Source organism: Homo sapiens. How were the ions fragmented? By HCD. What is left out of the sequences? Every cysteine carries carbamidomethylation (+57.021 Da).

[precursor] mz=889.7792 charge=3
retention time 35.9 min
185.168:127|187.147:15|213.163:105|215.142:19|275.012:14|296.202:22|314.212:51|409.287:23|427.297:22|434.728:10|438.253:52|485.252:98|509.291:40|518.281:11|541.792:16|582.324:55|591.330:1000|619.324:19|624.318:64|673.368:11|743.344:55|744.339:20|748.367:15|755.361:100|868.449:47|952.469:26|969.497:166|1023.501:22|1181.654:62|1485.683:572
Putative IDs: {"MDVGM[+15.9949]TKFETTTKVITLMDAPGHK": "toss-up", "M[+15.9949]DVGMTKFETTTKVITLMDAPGHK": "long shot"}
Localization is not certain.
Protein: HBS1-like protein (HBS1L, Q9Y450)
Protein positions: 326-349
Peak annotations (best match):
y11^2+: 591.33
y9: 969.50
int. VI-28: 185.17
int. VI: 213.16
y7: 755.36
y9^2+: 485.25
y6: 624.32
y11: 1181.65
y11-18^2+: 582.32
y4: 438.25
int. VIT: 314.21
y8: 868.45
y5: 509.29
y9-17: 952.47
int. VIT-18: 296.20
int. VITL: 427.30
int. IT: 215.14
y10^2+: 541.79
int. IT-28: 187.15
y8^2+: 434.73